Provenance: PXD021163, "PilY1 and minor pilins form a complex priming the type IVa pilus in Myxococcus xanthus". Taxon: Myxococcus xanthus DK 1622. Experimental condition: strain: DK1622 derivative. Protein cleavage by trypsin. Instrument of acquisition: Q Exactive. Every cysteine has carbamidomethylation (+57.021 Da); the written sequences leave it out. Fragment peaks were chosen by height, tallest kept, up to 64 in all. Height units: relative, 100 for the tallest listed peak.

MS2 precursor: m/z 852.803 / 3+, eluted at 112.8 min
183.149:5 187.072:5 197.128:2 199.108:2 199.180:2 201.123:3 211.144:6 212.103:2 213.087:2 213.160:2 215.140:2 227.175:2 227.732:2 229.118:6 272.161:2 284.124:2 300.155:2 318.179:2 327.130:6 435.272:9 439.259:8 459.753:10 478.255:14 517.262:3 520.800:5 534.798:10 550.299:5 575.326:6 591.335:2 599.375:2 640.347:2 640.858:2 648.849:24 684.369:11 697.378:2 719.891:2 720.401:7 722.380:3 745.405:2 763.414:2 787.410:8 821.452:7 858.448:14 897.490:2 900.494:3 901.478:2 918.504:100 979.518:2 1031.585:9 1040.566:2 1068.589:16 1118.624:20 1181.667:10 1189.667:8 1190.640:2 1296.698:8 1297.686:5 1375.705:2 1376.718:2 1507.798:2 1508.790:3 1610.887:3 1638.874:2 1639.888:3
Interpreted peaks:
mz,ion
435.272,y3+
550.299,y4+
720.401,y6+
821.452,y7+
918.504,y8+
459.753,y8++
1031.585,y9+
1118.624,y10+
1189.667,y11+
1375.705,y13+
318.179,b3+
575.326,b5+
787.410,b7+
858.448,b8+
478.255,b9++
1068.589,b10+
534.798,b10++
1181.667,b11+
591.335,b11++
1296.698,b12+
648.849,b12++
684.369,b13++
719.891,b14++
763.414,b15++
1638.874,b16+
900.494,y8-H2O+
901.478,y8-NH3+
640.347,b12-NH3++
1507.798,b15-H2O+
1508.790,b15-NH3+
1610.887,a16+
183.149,int(PI-CO)
187.072,int(DA)
197.128,int(LT-H2O)
199.108,int(PT)
199.180,int(IL-CO)
201.123,int(SL)
211.144,int(PI)
213.087,int(PD)
215.140,int(LT)
227.175,int(IL)
229.118,int(LD)
272.161,int(GLT)
284.124,int(PDA)
300.155,int(LDA)
1376.718,y13+ 13C
1639.888,b16+ 13C
Best hit: FGLTRPDAPILDAASLPTGLDLFR
Estimated confidence: confident
Bonds covered: 16 of 23
Species: Myxococcus xanthus
Neutral mass: 2555.387 Da
Stretches of unproven order: F1-L3, T4-R5, P6-D7, G19-L20, L22-R24